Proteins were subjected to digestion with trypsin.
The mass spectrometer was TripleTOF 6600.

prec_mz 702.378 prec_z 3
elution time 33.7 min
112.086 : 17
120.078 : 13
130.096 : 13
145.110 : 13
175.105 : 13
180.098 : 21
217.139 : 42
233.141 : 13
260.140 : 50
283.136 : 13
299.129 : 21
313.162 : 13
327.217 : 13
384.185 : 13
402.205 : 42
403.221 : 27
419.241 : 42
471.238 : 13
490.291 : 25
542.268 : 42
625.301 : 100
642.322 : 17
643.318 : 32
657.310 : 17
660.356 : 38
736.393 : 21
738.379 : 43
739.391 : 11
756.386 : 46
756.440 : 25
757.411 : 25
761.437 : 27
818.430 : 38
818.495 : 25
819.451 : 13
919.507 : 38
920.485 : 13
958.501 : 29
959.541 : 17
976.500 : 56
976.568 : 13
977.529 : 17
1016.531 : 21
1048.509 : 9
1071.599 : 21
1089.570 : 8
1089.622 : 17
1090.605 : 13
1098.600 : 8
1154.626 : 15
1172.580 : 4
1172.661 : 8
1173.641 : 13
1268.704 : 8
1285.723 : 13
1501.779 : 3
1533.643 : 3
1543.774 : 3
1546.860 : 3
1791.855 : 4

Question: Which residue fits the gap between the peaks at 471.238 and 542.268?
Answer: They sit 71.030 apart, and that matches alanine (A) (residue mass 71.037).

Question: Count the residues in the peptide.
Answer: It contains 19 residues.

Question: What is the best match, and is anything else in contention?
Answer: [iTRAQ4plex]-DPNATIIM[Oxidation]LGTGTGIAPFR, 99%

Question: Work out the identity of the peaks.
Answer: R-NH3 immonium 112.086; F immonium 120.078; intact tag 145.110; b1 260.140; PNAT internal 384.185; y3-NH3 402.205; y3 419.241; b3 471.238; y4 490.291; b4 542.268; b5-H2O 625.301; b5 643.318; b6-H2O 738.379; b6-NH3 739.391; b6 756.386; y7 761.437; y8 818.430; y9 919.507; y10-H2O 958.501; y10-NH3 959.541; y10 976.500; b8 1016.531; y11-H2O 1071.599; y11 1089.622; y12-CH4SO 1172.661; y13-CH4SO 1285.723; y15-NH3 1546.860

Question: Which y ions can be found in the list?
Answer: y3, y4, y7, y8, y9, y10 and y11.

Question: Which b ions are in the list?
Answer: b1, b3, b4, b5, b6 and b8.